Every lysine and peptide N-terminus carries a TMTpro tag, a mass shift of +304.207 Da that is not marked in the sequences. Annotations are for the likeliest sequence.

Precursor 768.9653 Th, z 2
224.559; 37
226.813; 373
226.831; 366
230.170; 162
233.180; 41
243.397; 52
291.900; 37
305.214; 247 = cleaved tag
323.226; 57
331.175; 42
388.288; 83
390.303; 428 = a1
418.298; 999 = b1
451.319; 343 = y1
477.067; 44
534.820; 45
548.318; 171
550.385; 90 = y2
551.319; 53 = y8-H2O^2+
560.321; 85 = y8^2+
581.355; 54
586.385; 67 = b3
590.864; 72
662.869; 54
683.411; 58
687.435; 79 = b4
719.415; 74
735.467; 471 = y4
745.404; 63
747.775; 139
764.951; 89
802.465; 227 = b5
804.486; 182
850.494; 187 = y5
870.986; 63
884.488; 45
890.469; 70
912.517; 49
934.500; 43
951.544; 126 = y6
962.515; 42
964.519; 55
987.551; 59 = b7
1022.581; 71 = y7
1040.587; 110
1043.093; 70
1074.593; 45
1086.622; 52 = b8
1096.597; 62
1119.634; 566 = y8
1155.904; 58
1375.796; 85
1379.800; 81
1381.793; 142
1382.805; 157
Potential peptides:
1. LPATDGQVK (prob. 99%)
Mods: only the fixed ones | Formula: C56[13C]14H119N13[15N]4O20 | Calculated monoisotopic mass: 1535.9168 Da | Bond coverage: 7 of 8 | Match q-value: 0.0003 | Precursor neutral mass: 1535.916 Da | Order taken from the database: G6-Q7

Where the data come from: Protein digestion was performed with trypsin. The mass spectrometer was Orbitrap Fusion Lumos.